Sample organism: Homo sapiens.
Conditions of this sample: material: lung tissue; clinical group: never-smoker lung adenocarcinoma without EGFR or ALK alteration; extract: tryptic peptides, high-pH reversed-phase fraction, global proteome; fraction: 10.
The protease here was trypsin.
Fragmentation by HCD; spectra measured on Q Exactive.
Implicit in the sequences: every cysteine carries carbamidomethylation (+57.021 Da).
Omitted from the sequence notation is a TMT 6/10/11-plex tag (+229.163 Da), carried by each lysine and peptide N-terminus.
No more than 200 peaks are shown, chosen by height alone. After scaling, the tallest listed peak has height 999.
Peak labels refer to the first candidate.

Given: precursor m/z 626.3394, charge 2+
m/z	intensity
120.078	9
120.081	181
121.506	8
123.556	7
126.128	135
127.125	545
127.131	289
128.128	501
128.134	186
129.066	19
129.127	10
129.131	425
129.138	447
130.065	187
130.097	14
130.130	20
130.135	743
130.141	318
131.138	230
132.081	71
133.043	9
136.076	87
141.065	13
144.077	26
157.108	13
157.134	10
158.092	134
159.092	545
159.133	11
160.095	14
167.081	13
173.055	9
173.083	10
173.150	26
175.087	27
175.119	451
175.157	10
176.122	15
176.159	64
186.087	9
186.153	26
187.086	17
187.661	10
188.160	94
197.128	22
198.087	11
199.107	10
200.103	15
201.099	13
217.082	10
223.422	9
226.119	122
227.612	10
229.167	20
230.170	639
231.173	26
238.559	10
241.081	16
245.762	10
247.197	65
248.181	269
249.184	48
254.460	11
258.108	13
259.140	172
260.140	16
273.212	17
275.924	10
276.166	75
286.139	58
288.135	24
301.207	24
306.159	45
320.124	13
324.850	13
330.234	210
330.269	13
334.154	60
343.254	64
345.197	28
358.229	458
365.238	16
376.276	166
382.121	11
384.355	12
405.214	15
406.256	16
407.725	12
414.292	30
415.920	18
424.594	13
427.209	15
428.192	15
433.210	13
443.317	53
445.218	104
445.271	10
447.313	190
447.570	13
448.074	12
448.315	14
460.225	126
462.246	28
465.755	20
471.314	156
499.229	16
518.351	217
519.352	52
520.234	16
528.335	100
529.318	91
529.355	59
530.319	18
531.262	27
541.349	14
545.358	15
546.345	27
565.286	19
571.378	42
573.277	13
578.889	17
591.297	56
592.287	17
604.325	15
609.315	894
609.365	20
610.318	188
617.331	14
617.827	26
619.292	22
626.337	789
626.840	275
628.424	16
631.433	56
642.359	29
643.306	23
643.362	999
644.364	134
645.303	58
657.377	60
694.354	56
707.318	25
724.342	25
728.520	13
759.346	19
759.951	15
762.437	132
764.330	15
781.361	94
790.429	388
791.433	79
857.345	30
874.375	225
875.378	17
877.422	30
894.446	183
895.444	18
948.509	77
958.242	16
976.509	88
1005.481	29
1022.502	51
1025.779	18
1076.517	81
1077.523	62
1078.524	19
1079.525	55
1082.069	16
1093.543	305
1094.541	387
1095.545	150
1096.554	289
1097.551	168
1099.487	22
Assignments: y1 at 175.119, y2 at 276.166, y3 at 462.246, y4 at 609.315, y5 at 724.342, y6 at 781.361, y7 at 894.446, b1 at 358.229, b2 at 471.314, b3 at 528.335, b4 at 643.362, b5 at 790.429, b6 at 976.509, y1-H2O at 157.108, y1-NH3 at 158.092, y2-NH3 at 259.140, y3-NH3 at 445.218, y4-NH3 at 592.287, y5-NH3 at 707.318, y6-NH3 at 764.330, y7-NH3 at 877.422, a1 at 330.234, a2 at 443.317, a5 at 762.437, a6 at 948.509, p-H2O(2+) at 617.331, p-NH3(2+) at 617.827, p(2+) at 626.337, internal GD at 173.055, internal WT-CO at 260.140, internal LGD at 286.139, internal WT at 288.135, internal FW-CO at 306.159, internal GDF at 320.124, internal FW at 334.154, internal LGDF at 433.210, imm(F) at 120.081, imm(W) at 159.092, intact tag at 230.170, reporter at 126.128, reporter at 127.125, reporter at 127.131, reporter at 128.128, reporter at 128.134, reporter at 129.127, reporter at 129.131, reporter at 129.138, reporter at 130.130, reporter at 130.135, reporter at 130.141, reporter at 131.138, imm(W) iso1 at 160.095, y1 iso1 at 176.122, intact tag iso1 at 231.173, y4 iso1 at 610.318, p(2+) iso1 at 626.840, b4 iso1 at 644.364, b5 iso1 at 791.433, y7 iso1 at 895.444
Call: QLGDFWTR
How sure: 99%
Modifications: only the fixed ones; Error: +2.5 ppm; Intensity explained: 69%; Bonds covered: 7 of 7; Neutral mass: 1250.664 Da